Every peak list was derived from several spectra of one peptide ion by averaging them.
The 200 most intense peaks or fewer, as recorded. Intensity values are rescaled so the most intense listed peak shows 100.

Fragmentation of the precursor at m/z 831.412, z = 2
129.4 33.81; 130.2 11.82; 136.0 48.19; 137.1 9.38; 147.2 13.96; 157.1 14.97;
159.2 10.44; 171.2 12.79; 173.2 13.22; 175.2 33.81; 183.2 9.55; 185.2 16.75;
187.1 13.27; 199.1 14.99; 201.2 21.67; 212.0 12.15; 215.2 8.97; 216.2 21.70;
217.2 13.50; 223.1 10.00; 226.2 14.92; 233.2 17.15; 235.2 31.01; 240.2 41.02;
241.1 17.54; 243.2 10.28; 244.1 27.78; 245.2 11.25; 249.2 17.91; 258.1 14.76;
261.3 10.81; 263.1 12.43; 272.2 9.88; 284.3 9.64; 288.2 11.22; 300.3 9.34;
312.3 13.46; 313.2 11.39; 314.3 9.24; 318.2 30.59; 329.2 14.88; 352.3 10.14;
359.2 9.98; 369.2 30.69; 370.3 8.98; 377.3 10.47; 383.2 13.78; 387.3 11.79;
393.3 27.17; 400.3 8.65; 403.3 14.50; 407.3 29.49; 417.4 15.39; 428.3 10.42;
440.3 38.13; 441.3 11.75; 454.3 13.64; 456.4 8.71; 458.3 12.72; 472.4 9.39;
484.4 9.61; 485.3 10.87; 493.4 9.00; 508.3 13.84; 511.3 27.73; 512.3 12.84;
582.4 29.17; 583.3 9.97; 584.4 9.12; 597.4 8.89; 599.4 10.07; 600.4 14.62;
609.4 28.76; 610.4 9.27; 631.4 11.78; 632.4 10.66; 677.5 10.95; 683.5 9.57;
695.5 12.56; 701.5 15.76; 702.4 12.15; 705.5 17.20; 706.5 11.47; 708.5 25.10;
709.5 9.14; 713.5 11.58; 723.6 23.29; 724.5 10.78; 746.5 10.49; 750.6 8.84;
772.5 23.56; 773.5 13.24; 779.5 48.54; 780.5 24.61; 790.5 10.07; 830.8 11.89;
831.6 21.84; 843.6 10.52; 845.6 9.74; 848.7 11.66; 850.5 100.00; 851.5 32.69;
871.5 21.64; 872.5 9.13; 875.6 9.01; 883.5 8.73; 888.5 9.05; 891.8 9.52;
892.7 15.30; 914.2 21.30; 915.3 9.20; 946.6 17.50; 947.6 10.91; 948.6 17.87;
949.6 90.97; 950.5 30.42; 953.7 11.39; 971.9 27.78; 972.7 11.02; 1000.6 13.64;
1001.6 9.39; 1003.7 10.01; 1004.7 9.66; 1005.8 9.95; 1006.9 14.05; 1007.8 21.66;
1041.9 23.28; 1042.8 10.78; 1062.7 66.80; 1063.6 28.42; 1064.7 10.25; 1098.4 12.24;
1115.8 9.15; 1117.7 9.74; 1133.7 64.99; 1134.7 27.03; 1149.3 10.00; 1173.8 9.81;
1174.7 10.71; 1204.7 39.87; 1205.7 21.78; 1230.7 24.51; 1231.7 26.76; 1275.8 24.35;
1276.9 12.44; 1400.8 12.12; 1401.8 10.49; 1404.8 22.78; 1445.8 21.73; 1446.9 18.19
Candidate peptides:
* EQEAAALVAAVTDMSR (99%)
Modifications: none | Molecular formula: C68H116N20O26S | Matched intensity: 40% | Cleavages seen: 14 of 15
Peaks accounted for:
m/z 175.2: y1+
m/z 393.3: y3+
m/z 508.3: y4+
m/z 609.4: y5+
m/z 708.5: y6+
m/z 779.5: y7+
m/z 850.5: y8+
m/z 949.6: y9+
m/z 1062.7: y10+
m/z 1133.7: y11+
m/z 1204.7: y12+
m/z 1275.8: y13+
m/z 1404.8: y14+
m/z 258.1: b2+
m/z 387.3: b3+
m/z 458.3: b4+
m/z 600.4: b6+
m/z 713.5: b7+
m/z 883.5: b9+
m/z 1400.8: b14+
m/z 240.2: b2-H2O+
m/z 369.2: b3-H2O+
m/z 440.3: b4-H2O+
m/z 511.3: b5-H2O+
m/z 582.4: b6-H2O+
m/z 695.5: b7-H2O+
m/z 359.2: a3+
m/z 610.4: y5+ iso1
m/z 709.5: y6+ iso1
m/z 780.5: y7+ iso1
m/z 851.5: y8+ iso1
m/z 950.5: y9+ iso1
m/z 1063.6: y10+ iso1
m/z 1134.7: y11+ iso1
m/z 1205.7: y12+ iso1
m/z 1276.9: y13+ iso1
m/z 1401.8: b14+ iso1

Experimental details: The analysed material came from Zea mays. Fragmented using HCD. Fragment masses are of low resolution, good to about 0.5 m/z.